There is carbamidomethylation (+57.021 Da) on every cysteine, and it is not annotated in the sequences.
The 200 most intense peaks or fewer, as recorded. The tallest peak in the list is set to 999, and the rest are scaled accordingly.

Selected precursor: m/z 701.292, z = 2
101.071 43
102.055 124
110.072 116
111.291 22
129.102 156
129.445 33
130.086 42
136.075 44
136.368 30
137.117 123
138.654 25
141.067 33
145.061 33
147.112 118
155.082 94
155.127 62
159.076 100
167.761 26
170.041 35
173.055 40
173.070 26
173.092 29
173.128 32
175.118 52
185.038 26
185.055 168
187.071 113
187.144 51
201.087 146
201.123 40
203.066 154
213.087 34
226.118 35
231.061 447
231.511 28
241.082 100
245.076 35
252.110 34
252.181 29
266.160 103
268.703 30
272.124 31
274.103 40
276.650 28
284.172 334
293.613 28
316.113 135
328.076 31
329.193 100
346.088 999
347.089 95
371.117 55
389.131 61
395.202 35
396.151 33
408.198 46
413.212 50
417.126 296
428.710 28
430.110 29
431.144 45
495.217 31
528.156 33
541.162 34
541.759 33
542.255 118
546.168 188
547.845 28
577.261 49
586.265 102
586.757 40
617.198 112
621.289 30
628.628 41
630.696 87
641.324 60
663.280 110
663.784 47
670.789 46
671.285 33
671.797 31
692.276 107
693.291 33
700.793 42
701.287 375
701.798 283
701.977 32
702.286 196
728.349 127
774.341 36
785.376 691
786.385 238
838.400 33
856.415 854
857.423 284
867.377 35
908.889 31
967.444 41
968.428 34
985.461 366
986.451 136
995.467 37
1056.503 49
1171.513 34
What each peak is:
- imm. E, 102.055
- imm. H, 110.072
- y1-H2O, 129.102
- y1-NH3, 130.086
- int. GS, 145.061
- y1, 147.112
- int. DA-CO, 159.076
- int. AE-CO, 173.092
- int. DA, 187.071
- int. AE, 201.087
- a2, 203.066
- b2, 231.061
- y2-H2O, 266.160
- int. AEA, 272.124
- y2, 284.172
- int. DAE, 316.113
- b3-H2O, 328.076
- b3, 346.088
- b3 13C, 347.089
- a4, 389.131
- y3-H2O, 395.202
- int. EEH, 396.151
- y3, 413.212
- b4, 417.126
- y8^2, 428.710
- int. VEEH, 495.217
- b5-H2O, 528.156
- y4, 542.255
- b5, 546.168
- y11-H2O^2, 577.261
- y11^2, 586.265
- b6, 617.198
- y5, 641.324
- p-H2O^2, 692.276
- p^2, 701.287
- y6, 728.349
- y7, 785.376
- y7 13C, 786.385
- y8-H2O, 838.400
- y8, 856.415
- y8 13C, 857.423
- y9-H2O, 967.444
- y9-NH3, 968.428
- y9, 985.461
- y10, 1056.503
- y11, 1171.513
Leading candidate: DDDAEAGSVEEHK
Match confidence: 99%
PTMs: none | Formula: C55H84N16O27 | Calculated mass: 1400.5692 Da | Matched intensity: 71% | Bonds covered: 11 of 12 | Protein: Oxysterol-binding protein-related protein 9 (OSBPL9, Q96SU4)

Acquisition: The sample comes from Homo sapiens. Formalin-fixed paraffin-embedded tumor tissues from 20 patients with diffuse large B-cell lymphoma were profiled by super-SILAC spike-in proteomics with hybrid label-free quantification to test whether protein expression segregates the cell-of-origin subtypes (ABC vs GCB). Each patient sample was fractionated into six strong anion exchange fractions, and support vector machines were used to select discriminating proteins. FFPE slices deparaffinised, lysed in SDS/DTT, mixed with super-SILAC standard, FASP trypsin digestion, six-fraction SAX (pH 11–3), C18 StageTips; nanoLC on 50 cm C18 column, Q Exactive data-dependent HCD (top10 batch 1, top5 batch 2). Conditions of this sample: material: formalin-fixed paraffin-embedded tumor tissue; clinical group: diffuse large B-cell lymphoma; mixed: patient tumor and super-SILAC cell line standard; extract: tryptic peptides, strong anion exchange fractionation. Proteolytic enzyme: trypsin. Note that fragmentation was by HCD.